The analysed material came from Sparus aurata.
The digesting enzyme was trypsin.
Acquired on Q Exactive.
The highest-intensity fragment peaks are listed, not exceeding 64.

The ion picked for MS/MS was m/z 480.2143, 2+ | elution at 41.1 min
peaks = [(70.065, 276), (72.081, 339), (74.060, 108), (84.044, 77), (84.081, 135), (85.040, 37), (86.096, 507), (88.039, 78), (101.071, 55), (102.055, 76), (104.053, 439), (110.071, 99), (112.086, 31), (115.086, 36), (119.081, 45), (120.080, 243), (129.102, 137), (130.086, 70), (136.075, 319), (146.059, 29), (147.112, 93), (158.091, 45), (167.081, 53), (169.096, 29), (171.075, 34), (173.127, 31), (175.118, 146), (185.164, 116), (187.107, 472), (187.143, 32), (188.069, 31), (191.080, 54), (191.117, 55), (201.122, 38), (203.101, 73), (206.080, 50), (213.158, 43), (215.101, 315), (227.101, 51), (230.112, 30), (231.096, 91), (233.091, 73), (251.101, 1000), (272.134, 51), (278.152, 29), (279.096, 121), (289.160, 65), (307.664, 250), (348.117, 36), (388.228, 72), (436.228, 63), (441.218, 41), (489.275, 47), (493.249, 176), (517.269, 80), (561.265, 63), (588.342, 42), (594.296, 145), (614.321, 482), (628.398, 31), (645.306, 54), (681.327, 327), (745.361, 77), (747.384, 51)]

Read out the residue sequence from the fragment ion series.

Taking the precursor at m/z 480.2143 with its charge of 2+, we get a neutral mass of 958.414 Da.

y ladder, read from the C-terminal end, beginning with water plus a proton (19.018):
y1 175.118: +156.100 = R
y(n) 289.160: +114.042 = possibly N, or G + G
y(n) 436.228: +147.068 = F
y(n) 493.249: +57.021 = G
y(n) 594.296: +101.047 = T
y(n) 681.327: +87.031 = S
From: last y ion; to: whole peptide (MH+); difference: 278.09 = a gap that may be D + Y, or F + M, or M + M(+15.99) (this step gives no order)

Reading, N- to C-terminus: (278.09 Da)STGF(114.042 Da)R (unresolved stretches are given as masses).

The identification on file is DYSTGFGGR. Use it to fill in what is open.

- DY: calculated 278.090, observed 278.09
- GG: calculated 114.043, observed 114.042
Its calculated mass is 958.414 Da, and the precursor gives 958.414.

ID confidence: high, 99%
Assigned peaks: a2 at 251.101, y7 at 681.327, imm Y at 136.075, imm F at 120.080, y5 at 493.249, y1 at 175.118, y6 at 594.296, b2 at 279.096, imm T at 74.060, a1 at 88.039, y3 at 289.160, y4 at 436.228, y3-NH3 at 272.134, y1-NH3 at 158.091, b3-H2O at 348.117, imm R-NH3 at 112.086
Probable co-eluting peptide: DVMPEVNR, 2+, precursor 480.23. Ions: b2 at 215.101, y3 at 388.228, y4 at 517.269, y5 at 614.321, y6 at 745.361